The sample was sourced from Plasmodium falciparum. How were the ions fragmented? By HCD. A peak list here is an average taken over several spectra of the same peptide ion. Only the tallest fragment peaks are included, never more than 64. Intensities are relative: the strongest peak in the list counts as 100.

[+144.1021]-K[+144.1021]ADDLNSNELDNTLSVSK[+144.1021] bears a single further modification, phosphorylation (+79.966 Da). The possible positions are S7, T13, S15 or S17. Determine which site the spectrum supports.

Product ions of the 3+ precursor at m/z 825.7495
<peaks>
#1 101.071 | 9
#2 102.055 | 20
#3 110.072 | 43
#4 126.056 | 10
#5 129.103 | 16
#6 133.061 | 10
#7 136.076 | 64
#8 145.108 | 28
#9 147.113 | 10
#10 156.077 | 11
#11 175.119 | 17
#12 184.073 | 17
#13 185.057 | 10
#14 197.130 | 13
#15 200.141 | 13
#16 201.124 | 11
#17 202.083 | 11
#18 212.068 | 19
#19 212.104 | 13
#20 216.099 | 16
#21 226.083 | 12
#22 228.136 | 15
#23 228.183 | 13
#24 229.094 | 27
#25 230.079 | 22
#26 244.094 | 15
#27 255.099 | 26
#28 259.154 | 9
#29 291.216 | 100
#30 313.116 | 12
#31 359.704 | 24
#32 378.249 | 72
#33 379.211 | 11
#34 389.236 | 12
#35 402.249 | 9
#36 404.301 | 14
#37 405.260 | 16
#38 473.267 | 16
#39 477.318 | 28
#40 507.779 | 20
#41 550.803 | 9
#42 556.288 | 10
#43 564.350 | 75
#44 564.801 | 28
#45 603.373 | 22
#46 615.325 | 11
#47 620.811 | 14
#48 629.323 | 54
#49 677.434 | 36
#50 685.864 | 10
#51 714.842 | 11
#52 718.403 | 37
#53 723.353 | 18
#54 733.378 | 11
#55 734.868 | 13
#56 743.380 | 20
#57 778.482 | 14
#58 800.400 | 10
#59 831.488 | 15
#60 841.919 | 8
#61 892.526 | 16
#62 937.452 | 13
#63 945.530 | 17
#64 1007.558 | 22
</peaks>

The position is S7, as in [+144.1021]-K[+144.1021]ADDLNS[+79.9663]NELDNTLSVSK[+144.1021]. S7, not T13, is consistent with y6 at 778.482, y7 at 892.526 and y8 at 1007.558. Take y4 at 564.350, y5 at 677.434 and y8 at 1007.558: this evidence fits S7 and not S15. The site that agrees with y2 at 378.249, y4 at 564.350 and y5 at 677.434 is S7 and not S17.

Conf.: confident, 99%
Peak annotations:
291.216  y1
378.249  y2
477.318  y3
564.350  y4
677.434  y5
778.482  y6
892.526  y7
1007.558  y8
603.373  b3
718.403  b4
359.704  b4^2+
831.488  b5
945.530  b6
473.267  b6^2+
507.779  b7-H3PO4^2+
564.801  b8-H3PO4^2+
629.323  b9-H3PO4^2+
685.864  b10-H3PO4^2+
743.380  b11-H3PO4^2+
800.400  b12-H3PO4^2+
200.141  internal LN-CO
201.124  internal LS
202.083  internal DN-CO
216.099  internal NT
226.083  internal NE-H2O
228.136  internal LN
230.079  internal DN
244.094  internal NE
102.055  immonium E
145.108  intact tag